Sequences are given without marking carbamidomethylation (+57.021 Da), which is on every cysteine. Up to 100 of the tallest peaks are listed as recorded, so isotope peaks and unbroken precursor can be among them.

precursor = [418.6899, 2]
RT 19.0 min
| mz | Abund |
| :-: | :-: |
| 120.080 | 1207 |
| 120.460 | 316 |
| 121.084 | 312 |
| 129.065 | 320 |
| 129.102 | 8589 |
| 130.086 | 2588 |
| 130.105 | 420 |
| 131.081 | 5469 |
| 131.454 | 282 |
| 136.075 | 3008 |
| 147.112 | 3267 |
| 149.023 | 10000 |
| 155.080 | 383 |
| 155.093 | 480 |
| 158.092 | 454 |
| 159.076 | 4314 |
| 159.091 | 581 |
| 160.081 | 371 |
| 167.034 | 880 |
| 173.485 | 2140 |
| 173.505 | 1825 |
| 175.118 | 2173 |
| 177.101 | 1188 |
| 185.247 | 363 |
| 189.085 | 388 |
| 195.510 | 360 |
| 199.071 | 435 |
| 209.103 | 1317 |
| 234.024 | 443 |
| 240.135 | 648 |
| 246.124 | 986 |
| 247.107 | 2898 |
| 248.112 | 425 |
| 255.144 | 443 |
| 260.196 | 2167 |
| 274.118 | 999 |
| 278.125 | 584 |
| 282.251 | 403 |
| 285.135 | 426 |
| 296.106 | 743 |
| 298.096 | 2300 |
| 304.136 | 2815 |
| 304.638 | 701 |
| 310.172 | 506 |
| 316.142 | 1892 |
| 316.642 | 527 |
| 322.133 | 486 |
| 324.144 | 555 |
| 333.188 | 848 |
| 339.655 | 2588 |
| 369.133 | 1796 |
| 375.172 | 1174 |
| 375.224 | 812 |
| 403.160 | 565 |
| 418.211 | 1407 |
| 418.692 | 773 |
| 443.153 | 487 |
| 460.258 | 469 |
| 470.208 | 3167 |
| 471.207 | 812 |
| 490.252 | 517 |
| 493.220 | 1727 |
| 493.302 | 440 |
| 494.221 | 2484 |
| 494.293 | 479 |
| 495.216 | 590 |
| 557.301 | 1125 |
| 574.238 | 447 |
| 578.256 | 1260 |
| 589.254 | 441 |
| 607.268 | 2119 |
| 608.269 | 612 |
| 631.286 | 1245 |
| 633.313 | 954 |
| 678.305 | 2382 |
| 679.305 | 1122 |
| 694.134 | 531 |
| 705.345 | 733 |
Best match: GATHCYK
How sure: 90%
Next best: nothing close
Modified residues: only the fixed ones | Chemical formula: C35H53N11O11S | Matched intensity: 28% | Cleavages seen: 5 of 6 | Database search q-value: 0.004 | Measured neutral mass: 835.365 Da | Order not shown by the fragments: G1-A2
Interpreted peaks:
147.112,y1
310.172,y2
470.208,y3
607.268,y4
304.136,y4²⁺
129.065,b2
129.102,y1-H2O
130.086,y1-NH3
589.254,y4-H2O
418.692,prec²⁺
136.075,imm. Y
130.105,y1-H2O isotope
304.638,y4²⁺ isotope
471.207,y3 isotope
608.269,y4 isotope

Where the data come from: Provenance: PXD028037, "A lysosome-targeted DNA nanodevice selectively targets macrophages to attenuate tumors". The sample analysed here came from Mus musculus. Proteins were proteolysed with trypsin. Note that the data were acquired on Orbitrap Fusion Lumos with HCD fragmentation.